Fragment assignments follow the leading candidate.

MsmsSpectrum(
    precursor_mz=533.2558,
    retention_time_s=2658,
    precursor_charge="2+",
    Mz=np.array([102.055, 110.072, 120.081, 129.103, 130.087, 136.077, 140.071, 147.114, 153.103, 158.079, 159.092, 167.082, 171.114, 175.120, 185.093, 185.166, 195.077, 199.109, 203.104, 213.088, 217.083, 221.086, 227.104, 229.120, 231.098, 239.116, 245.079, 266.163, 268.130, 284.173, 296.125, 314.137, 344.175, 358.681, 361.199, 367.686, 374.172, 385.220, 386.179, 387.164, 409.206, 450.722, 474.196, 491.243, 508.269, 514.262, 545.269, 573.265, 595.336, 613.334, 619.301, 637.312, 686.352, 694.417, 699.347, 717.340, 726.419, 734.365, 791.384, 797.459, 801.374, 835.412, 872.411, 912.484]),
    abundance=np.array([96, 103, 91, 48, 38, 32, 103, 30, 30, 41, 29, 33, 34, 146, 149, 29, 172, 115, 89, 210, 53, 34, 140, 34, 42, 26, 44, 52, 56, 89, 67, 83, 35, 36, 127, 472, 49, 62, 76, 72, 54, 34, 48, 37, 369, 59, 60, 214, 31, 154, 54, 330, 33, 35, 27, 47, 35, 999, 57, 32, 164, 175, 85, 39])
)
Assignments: 175.120 y1 +R | 361.199 y2 +W | 508.269 y3 +F | 637.312 y4 +E | 734.365 y5 +P | 367.686 y5^2 | 835.412 y6 +T | 231.098 b2 +ET | 344.175 y2-NH3 | 491.243 y3-NH3 | 619.301 y4-H2O | 717.340 y5-NH3 | 358.681 y5-H2O^2 | 409.206 y6-H2O^2 | 213.088 b2-H2O | 314.137 b3-H2O | 102.055 a1 | 203.104 a2 | 171.114 int. TP-CO | 199.109 int. TP | 227.104 int. PE | 374.172 int. PEF | 120.081 immonium F | 159.092 immonium W
Interpretation: ETTPEFWR
How sure: 99%
Calculated mass: 1064.4927 Da; Intensity explained: 60%; Backbone bonds with an ion: 6 of 7; Taxon: Saccharomyces cerevisiae; Residues whose order the peaks leave open: E1-T2

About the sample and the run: Organism(s): Saccharomyces cerevisiae. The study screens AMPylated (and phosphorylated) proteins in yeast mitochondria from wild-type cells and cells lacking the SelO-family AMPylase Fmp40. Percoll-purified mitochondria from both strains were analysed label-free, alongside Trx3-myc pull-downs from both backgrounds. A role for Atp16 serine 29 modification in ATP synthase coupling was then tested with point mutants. Digestion was done with trypsin. Dissociation method: HCD.